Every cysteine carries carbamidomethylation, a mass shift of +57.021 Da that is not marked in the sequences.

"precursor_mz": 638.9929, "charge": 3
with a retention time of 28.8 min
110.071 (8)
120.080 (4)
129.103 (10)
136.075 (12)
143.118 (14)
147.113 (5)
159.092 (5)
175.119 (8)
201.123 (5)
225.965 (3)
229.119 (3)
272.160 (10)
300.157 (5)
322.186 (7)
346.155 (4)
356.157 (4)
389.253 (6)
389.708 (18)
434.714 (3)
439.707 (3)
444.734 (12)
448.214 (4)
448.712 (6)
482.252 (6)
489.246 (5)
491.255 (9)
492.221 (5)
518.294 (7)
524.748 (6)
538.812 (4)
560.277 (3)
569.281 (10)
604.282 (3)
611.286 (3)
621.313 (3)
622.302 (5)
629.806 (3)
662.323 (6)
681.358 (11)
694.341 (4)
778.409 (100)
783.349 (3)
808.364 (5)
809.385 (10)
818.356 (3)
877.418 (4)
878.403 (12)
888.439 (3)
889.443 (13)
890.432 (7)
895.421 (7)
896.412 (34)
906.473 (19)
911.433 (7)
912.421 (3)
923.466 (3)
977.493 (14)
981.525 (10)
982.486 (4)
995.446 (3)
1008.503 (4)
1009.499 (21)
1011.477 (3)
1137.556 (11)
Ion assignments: y1 at 175.12; y3 at 389.25; y4 at 518.29; y5 at 681.36; y6 at 778.41; y6++ at 389.71; y7 at 906.47; b2 at 229.12; b6 at 694.34; b7 at 809.39; b8 at 896.41; b8++ at 448.71; b9 at 1009.50; b10 at 1137.56; b10++ at 569.28; y7-NH3 at 889.44; y7-H2O++ at 444.73; b8-H2O at 878.40; b8-H2O++ at 439.71; b10-H2O++ at 560.28; a2 at 201.12; Y immonium at 136.08
Candidates, best first:
  IN[Deamidated]RPPDDSIQPYETIR (prob. 0.95)
Mods: deamidation on N2
Calculated mass: 1913.9483 Da
Error: +4.5 ppm
Cleavages seen: 10 of 15
Observed mass: 1913.957 Da
Order taken from the database: I1-N2, R3-D6, T14-I15

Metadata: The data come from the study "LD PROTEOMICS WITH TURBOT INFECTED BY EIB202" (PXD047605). Sample source (organism): Scophthalmus maximus. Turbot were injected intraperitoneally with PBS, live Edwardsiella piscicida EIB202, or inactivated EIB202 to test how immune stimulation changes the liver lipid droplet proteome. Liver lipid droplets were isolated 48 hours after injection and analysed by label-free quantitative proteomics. Proteins were digested with trypsin. Fragmentation was carried out by HCD, with Q Exactive HF as the instrument.